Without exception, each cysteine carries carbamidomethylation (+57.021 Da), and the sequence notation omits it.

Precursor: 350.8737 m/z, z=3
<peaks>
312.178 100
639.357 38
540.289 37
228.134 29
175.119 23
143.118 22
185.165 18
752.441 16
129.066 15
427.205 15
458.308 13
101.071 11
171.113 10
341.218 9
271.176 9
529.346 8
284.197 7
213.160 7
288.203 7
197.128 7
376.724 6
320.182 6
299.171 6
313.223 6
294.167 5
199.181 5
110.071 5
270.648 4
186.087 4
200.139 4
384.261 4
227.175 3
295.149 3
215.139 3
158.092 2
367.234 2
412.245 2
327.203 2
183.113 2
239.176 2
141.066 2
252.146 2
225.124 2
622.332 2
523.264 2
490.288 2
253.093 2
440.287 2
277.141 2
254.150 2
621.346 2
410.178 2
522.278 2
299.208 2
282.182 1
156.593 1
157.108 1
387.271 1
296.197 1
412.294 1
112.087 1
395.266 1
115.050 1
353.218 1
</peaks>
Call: AGGLLVIDHR [secure]
Formula: C46H79N15O13; Intensity explained: 84%; Bonds covered: 9 of 9; Protein: Glycine N-methyltransferase (GNMT, Q14749); Residues: 169-178; Neutral mass: 1049.599 Da
Annotated peaks: a2+ at 101.071 | immonium H at 110.071 | immonium R-NH3 at 112.087 | internal GG at 115.050 | b2+ at 129.066 | internal GL-CO at 143.118 | y2++ at 156.593 | y1-H2O+ at 157.108 | a3+ at 158.092 | internal GL at 171.113 | y1+ at 175.119 | internal LV-CO at 185.165 | b3+ at 186.087 | internal LL-CO at 199.181 | internal LV at 213.160 | internal LL at 227.175 | internal GGL at 228.134 | internal DH at 253.093 | y4++ at 270.648 | a4+ at 271.176 | internal GLL at 284.197 | y2-H2O+ at 294.167 | y2-NH3+ at 295.149 | b4+ at 299.171 | y2+ at 312.178 | y5++ at 320.182 | internal GGLL at 341.218 | y6++ at 376.724 | y3-NH3+ at 410.178 | y3+ at 427.205 | y9++ at 490.288 | y4-H2O+ at 522.278 | y4-NH3+ at 523.264 | y4+ at 540.289 | y5-H2O+ at 621.346 | y5-NH3+ at 622.332 | y5+ at 639.357 | y6+ at 752.441

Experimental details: The sample was sourced from Homo sapiens. Sample details: method: Q Exactive, LC-MS/MS. Proteins were cut into peptides with trypsin. The data were collected using HCD fragmentation.